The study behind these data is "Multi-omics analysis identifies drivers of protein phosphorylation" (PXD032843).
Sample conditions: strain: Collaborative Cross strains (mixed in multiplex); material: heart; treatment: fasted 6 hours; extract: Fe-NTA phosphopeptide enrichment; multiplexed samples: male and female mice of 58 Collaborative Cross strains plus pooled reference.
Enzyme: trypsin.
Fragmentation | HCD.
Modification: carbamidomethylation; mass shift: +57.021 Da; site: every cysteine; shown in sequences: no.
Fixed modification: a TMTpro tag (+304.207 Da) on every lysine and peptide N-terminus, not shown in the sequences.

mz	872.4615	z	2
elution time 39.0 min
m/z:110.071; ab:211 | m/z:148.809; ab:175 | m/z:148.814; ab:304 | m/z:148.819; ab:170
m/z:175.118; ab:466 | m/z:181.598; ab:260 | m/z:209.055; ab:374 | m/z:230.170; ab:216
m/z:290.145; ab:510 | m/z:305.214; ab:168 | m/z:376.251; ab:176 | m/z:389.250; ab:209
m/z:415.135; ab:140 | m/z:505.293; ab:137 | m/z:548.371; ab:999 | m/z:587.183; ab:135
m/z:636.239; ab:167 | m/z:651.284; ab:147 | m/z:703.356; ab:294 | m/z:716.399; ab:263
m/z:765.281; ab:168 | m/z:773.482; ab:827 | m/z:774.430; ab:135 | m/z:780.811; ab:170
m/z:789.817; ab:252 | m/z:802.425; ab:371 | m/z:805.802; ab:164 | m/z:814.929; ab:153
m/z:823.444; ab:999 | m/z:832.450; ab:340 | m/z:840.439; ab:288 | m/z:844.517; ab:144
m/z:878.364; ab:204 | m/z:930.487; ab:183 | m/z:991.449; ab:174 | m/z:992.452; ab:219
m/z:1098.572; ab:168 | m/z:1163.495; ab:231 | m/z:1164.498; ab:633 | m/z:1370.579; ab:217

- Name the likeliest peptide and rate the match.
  {"AES[+79.9663]EVAPGAPK": "99%"}

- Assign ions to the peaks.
  tag ion: 305.214
b1: 376.251
b2: 505.293
y2: 548.371
b4-H3PO4: 703.356
y5: 773.482
b5-H3PO4: 802.425
y6: 844.517
b9-H3PO4: 1098.572

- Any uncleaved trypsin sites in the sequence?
  Missed cleavages: none.

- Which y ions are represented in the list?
  y2, y5 and y6.

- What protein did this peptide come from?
  Myosin-binding protein C, cardiac-type (Mybpc3, Q3UIK0), residues 111 to 121.

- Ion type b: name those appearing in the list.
  b1 and b2.